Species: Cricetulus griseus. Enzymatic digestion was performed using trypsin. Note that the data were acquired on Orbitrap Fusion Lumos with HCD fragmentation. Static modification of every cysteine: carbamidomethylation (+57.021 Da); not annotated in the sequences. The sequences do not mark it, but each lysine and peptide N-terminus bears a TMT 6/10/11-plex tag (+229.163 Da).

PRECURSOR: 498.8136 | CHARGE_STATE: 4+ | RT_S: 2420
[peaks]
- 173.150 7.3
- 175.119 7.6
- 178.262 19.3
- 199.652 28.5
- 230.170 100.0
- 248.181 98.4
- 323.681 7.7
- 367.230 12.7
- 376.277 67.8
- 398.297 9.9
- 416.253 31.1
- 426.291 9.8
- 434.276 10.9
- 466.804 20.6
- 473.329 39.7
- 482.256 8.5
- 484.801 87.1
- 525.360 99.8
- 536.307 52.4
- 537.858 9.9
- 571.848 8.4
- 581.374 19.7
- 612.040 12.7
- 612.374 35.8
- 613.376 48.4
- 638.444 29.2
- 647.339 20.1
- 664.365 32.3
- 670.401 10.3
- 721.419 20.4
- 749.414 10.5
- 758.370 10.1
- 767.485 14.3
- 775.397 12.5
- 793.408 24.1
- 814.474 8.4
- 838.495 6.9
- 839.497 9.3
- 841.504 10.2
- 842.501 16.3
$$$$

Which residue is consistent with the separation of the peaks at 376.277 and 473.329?
Observed 97.052, residue mass 97.053, matched to proline (P).

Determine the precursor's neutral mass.
Taking the proton mass 1.00728 off the m/z and then multiplying by 4 gives 1991.225 Da.

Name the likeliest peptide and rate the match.
EKDSPFKPK
Reliability: confident

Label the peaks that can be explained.
230.170 tag ion, 376.277 y1+, 416.253 b3++, 473.329 y2+, 537.858 y5++, 581.374 y6++, 814.474 b3-NH3+

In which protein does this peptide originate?
Retinoblastoma-binding protein 5 (Rbbp5, G3HAX2), residues 494 to 502.